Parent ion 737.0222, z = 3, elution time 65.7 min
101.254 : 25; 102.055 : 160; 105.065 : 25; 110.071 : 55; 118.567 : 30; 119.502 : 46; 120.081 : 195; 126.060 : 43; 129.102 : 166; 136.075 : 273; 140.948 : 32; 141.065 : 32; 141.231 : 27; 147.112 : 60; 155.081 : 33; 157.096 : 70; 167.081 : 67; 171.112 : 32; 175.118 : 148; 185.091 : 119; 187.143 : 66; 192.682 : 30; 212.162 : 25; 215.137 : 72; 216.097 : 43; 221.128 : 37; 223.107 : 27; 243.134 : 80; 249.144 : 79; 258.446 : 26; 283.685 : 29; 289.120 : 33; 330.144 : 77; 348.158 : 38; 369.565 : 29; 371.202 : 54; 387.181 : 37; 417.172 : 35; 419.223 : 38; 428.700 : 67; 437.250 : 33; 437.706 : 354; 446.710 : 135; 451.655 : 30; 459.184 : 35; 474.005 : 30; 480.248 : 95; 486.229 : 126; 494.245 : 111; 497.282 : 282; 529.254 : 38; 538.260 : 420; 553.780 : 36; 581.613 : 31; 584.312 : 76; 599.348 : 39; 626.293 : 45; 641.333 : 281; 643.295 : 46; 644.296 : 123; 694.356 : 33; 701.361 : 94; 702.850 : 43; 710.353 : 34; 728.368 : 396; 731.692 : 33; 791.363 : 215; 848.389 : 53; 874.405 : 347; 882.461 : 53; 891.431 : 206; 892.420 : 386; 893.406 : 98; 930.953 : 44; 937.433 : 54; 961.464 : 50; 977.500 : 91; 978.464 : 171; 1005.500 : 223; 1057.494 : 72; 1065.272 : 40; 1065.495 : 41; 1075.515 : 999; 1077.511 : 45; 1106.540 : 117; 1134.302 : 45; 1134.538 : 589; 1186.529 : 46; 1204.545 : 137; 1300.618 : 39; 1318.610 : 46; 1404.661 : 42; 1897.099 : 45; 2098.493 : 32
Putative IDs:
1) RVDDGTFTIEPSYSGSPPQR (confidence 99%)
Mods: none; Monoisotopic mass: 2208.0447 Da; Explained intensity: 77%; Cleavages seen: 14 of 19; Precursor neutral mass: 2208.045 Da
Annotation: y1 at 175.12; y4 at 497.28; y4 2+ at 249.14; y5 at 584.31; y6 at 641.33; y7 at 728.37; y8 at 891.43; y9 at 978.46; y10 at 1075.52; y10 2+ at 538.26; y11 at 1204.55; b3 at 371.20; b4 at 486.23; b6 at 644.30; b7 at 791.36; b8 at 892.42; b8 2+ at 446.71; b9 at 1005.50; b10 at 1134.54; b12 at 1318.61; y4-NH3 at 480.25; y7-H2O at 710.35; y10-H2O at 1057.49; y10-H2O 2+ at 529.25; b2-NH3 2+ at 120.08; b6-H2O at 626.29; b7-H2O 2+ at 387.18; b8-H2O at 874.41; b8-H2O 2+ at 437.71; b9-H2O 2+ at 494.25; b12-H2O at 1300.62; a9 at 977.50; a10 at 1106.54; int PS-CO at 157.10; int PS-H2O at 167.08; int PS at 185.09; int TI-CO at 187.14; int TI at 215.14; int IE at 243.13; E immonium at 102.06; Y immonium at 136.08

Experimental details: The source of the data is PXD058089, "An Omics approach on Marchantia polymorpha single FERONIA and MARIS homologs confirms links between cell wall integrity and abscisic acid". Sample from Marchantia polymorpha. Conditions of this sample: run type: fraction series; material: thallus with rhizoids; pooled conditions: Tak-1, Tak-2, Mpfer-1, Mpmri-1; extract: strong cation exchange fractionation; fraction: SCX fraction 8. Digestion was done with trypsin. MS/MS on Q Exactive Plus, fragmentation by HCD.